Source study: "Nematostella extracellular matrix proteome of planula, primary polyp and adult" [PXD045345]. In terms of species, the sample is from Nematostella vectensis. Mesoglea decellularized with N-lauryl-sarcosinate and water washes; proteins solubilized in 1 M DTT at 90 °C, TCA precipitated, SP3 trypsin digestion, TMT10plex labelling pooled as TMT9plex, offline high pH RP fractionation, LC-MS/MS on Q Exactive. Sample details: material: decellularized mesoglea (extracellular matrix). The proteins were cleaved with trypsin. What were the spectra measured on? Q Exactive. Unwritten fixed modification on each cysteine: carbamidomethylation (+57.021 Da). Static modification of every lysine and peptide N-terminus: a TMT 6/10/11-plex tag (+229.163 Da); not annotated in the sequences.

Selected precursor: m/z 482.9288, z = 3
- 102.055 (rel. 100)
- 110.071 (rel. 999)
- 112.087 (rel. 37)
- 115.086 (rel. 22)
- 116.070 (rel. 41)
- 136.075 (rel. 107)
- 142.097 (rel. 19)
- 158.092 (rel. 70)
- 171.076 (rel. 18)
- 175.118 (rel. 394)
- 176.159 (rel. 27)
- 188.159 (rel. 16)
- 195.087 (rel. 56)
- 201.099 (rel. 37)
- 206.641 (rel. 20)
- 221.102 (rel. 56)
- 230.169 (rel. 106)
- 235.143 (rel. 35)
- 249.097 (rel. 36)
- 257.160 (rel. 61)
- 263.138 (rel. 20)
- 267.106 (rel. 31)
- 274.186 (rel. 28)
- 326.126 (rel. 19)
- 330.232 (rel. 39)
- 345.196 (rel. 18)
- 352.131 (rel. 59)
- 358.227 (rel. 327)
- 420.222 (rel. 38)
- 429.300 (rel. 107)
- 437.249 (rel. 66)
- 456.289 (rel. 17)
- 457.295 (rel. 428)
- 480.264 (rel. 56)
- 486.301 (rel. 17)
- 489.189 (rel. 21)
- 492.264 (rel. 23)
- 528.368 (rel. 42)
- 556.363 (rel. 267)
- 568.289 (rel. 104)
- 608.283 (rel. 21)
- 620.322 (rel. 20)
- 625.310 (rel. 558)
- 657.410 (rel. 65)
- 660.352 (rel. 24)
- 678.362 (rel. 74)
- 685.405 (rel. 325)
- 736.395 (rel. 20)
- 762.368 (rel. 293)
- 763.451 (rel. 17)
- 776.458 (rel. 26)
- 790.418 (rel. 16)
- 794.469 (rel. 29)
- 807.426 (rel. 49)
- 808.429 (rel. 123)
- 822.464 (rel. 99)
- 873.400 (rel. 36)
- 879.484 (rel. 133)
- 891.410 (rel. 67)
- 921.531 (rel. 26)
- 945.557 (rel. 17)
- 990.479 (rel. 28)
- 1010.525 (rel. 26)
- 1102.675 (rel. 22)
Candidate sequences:
1. QVVEHGMYVR - 99%
Calculated monoisotopic mass: 1445.7652 Da; Mass error: -0.4 ppm; Share of listed intensity explained: 87%; Backbone bonds with an ion: 9 of 9; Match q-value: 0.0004; Stretches of unproven order: none
Peak identities: immonium H at 110.071 | y5+ at 625.310 | b2+ at 457.295 | y1+ at 175.118 | b1+ at 358.227 | b4+ at 685.405 | y6+ at 762.368 | b3+ at 556.363 | b6+ at 879.484 | a2+ at 429.300 | immonium Y at 136.075 | cleaved tag at 230.169 | y4+ at 568.289 | immonium E at 102.055 | b5+ at 822.464 | y1-NH3+ at 158.092 | y7+ at 891.410 | y3+ at 437.249 | a4+ at 657.410 | y2-NH3+ at 257.160 | int GMY at 352.131 | int HG at 195.087 | a3+ at 528.368 | a1+ at 330.232 | y3-NH3+ at 420.222 | immonium R-NH3 at 112.087 | int EH-H2O at 249.097 | y7-H2O+ at 873.400 | int YV-CO at 235.143 | int EH at 267.106 | a5+ at 794.469 | y2+ at 274.186 | y8+ at 990.479 | b7+ at 1010.525 | int HGMY at 489.189 | y5-NH3+ at 608.283 | int YV at 263.138 | int HGM at 326.126